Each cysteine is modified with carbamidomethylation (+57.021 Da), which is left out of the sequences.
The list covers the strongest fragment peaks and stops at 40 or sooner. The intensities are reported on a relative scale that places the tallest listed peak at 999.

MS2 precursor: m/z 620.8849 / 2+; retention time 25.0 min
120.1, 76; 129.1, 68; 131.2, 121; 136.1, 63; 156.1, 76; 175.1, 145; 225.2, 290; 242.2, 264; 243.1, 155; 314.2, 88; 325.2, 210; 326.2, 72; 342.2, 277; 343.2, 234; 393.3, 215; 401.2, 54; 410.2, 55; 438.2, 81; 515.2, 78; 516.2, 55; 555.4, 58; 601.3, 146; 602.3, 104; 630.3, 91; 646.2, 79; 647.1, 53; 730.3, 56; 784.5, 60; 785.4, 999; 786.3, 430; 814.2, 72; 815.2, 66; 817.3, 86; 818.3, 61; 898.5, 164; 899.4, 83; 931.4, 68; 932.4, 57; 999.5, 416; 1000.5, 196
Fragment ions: 175.1 (y_1), 225.2 (b_2-NH3), 242.2 (b_2), 325.2 (b_3-H2O), 393.3 (y_7 2+), 438.2 (b_4-H2O), 555.4 (y_10-H2O 2+), 785.4 (y_7), 786.3 (y_7 13C), 898.5 (y_8), 899.4 (y_8 13C), 999.5 (y_9), 1000.5 (y_9 13C)
Hits:
1) LQTLPTVTLVR (90%)
Monoisotopic mass: 1239.7551 Da
Precursor error: +0.1 ppm
Explained intensity: 59%
Bond coverage: 4 of 10
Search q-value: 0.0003
Neutral mass: 1239.755 Da

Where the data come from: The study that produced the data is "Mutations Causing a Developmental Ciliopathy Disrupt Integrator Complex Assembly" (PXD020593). Species in the dataset: Drosophila melanogaster and Homo sapiens. Sample conditions: strain: S2. Digestion of the proteins employed trypsin. Measured on Orbitrap Fusion. MS2 resolution: low (0.5 m/z tolerance).